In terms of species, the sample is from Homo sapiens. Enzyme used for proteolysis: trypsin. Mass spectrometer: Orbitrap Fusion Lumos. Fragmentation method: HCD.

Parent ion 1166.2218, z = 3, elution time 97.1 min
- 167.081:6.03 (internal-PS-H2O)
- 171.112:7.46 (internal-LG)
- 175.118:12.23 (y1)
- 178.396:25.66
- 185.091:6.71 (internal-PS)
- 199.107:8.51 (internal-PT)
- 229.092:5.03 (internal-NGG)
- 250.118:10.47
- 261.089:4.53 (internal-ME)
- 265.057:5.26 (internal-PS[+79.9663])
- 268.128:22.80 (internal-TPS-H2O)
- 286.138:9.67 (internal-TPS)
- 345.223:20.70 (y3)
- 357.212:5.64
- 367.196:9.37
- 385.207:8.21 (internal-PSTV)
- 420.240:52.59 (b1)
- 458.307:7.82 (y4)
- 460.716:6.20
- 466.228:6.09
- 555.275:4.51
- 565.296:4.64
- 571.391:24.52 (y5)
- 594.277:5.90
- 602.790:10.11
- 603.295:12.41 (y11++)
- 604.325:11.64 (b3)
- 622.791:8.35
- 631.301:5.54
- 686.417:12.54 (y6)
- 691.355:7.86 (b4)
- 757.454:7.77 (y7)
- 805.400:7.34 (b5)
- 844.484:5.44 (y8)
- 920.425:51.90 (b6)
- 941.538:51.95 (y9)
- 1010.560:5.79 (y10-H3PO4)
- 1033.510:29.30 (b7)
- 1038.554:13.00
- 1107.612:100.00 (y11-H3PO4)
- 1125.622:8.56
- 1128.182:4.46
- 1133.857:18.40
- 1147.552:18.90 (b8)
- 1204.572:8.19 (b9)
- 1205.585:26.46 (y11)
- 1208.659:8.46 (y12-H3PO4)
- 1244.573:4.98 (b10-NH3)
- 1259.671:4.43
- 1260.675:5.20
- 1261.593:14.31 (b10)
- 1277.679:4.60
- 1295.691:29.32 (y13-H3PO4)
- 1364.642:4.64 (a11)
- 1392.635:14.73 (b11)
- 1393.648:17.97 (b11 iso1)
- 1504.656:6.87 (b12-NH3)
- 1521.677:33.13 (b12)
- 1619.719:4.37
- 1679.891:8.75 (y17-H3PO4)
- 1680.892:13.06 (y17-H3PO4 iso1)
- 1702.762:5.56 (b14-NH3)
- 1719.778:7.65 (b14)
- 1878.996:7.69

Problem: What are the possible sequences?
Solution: [+304.2071]-DPSSNDINGGMEPTPSTVSTPS[+79.9663]PSADLLGLR
How sure: 99%

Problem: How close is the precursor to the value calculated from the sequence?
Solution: The expected m/z is 1166.2206, making the error +1.0 ppm.

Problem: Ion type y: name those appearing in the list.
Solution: y1, y3, y4, y5, y6, y7, y8, y9 and y11.